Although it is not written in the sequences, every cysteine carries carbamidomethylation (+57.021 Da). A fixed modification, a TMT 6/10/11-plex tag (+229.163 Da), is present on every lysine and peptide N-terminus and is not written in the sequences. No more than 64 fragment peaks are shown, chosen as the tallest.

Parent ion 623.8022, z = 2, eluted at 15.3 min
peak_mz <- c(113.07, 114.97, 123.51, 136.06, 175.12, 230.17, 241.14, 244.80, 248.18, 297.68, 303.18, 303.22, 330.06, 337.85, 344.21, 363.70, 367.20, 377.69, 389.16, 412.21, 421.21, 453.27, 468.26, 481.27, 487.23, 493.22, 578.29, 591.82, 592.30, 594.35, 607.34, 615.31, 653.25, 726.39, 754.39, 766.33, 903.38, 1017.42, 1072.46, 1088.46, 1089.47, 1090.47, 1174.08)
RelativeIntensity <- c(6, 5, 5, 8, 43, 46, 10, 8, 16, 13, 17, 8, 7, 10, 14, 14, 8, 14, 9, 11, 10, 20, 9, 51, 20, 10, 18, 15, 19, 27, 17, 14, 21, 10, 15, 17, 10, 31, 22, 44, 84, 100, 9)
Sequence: GGHLCSCAR
Match confidence: firm, 99%
Mods: only the fixed ones
Elemental formula: C46[13C]4H84N17[15N]O15S2
Matched intensity: 37%
Backbone bonds with an ion: 6 of 8
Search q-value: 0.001
Residues whose order the peaks leave open: G1-G2, C7-A8
Explained peaks: 175.12 [y1]; 230.17 [tag ion]; 297.68 [b4^2]; 344.21 [b2]; 377.69 [b5^2]; 389.16 [y3-17]; 412.21 [b6-18^2]; 421.21 [b6^2]; 453.27 [a3]; 481.27 [b3]; 493.22 [y4]; 594.35 [b4]; 653.25 [y5]; 766.33 [y6]; 903.38 [y7]

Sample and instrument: Organisms in this study: Homo sapiens and Mus musculus. The sample: method: TMT isobaric labelling, high pH reversed-phase fractionation, nanoLC-MS/MS DDA; fraction: fraction 7. The peptides result from digestion with trypsin. Fragmented by HCD.